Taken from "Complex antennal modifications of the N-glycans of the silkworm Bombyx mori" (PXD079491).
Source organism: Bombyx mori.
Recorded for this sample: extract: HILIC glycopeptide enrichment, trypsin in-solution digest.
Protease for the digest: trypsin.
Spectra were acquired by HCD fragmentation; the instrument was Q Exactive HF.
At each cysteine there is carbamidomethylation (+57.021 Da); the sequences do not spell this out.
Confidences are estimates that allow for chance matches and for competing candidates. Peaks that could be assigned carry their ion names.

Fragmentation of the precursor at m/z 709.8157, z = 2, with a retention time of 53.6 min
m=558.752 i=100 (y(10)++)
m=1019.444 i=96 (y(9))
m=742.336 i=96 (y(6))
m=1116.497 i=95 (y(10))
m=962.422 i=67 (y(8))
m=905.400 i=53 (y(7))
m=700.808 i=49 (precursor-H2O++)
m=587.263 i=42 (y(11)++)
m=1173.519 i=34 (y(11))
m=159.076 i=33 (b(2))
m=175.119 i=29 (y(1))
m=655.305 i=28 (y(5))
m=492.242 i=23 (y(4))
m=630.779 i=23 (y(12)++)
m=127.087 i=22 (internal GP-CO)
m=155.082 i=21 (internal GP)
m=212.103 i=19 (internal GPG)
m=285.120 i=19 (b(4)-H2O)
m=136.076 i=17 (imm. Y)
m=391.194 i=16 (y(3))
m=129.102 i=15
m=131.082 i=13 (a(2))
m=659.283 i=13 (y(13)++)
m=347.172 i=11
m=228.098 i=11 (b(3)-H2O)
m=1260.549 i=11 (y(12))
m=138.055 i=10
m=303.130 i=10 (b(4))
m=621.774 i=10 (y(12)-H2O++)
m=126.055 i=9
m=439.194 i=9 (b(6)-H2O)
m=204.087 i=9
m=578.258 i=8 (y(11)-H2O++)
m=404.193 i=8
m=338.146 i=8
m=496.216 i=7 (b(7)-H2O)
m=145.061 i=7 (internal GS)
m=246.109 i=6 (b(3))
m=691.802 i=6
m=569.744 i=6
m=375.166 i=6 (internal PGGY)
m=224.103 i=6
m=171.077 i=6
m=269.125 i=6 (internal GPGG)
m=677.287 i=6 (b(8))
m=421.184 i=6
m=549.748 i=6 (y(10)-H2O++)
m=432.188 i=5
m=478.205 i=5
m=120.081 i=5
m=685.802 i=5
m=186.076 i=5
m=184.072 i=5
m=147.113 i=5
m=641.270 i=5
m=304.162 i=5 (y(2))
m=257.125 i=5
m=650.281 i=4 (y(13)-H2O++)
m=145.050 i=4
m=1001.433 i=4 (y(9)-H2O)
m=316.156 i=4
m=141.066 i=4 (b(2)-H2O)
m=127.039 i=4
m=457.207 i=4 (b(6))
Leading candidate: TGSGPGGYSYTSER
P(correct): 0.99
Modifications: none
Elemental formula: C59H87N17O24
Precursor mass error: +4.1 ppm
Matched intensity: 87%
Cleavages seen: 13 of 13
Source protein: Uncharacterized protein (100216499, B7U2V3)
Position in protein: 73-86
Order not shown by the fragments: none